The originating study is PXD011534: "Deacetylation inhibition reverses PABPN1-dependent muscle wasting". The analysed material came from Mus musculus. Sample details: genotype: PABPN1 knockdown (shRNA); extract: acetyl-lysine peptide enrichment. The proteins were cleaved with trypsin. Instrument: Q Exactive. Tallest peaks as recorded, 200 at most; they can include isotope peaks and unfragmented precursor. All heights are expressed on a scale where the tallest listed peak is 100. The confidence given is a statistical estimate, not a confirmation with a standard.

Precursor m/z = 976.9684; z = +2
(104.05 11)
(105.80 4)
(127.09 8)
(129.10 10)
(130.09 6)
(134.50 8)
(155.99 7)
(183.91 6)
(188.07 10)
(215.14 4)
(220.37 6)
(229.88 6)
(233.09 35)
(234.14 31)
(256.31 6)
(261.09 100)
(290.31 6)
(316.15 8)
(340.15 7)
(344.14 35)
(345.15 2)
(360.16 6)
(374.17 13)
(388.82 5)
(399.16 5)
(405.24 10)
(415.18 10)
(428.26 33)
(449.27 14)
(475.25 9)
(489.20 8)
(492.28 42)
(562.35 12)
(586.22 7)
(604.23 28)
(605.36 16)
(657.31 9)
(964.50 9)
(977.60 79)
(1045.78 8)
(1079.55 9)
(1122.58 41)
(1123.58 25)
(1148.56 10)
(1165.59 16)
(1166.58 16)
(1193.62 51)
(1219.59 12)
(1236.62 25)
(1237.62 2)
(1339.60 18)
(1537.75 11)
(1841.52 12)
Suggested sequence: MEIDDLASNMEVISK(+43.01)SK (90%)
Molecular formula: C80H137N21O31S2
Mass error: -0.4 ppm
Share of listed intensity explained: 50%
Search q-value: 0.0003
From protein: Myosin-1 (Myh1, Q5SX40)
Observed mass: 1951.922 Da
Order taken from the database: M1-E2, S8-V12, S16-K17
Assignments:
104.05 imm M
129.10 y1-H2O+
130.09 y1-NH3+
233.09 a2+
234.14 y2+
261.09 b2+
344.14 int(IDD)
345.15 int(IDD) isotope
360.16 int(MEV)
374.17 b3+
405.24 y3+
415.18 int(DDLA)
475.25 y4-NH3+
489.20 b4+
492.28 y4+
586.22 b5-H2O+
604.23 b5+
605.36 y5+
1148.56 y10-NH3+
1165.59 y10+
1219.59 y11-NH3+
1236.62 y11+
1237.62 y11+ isotope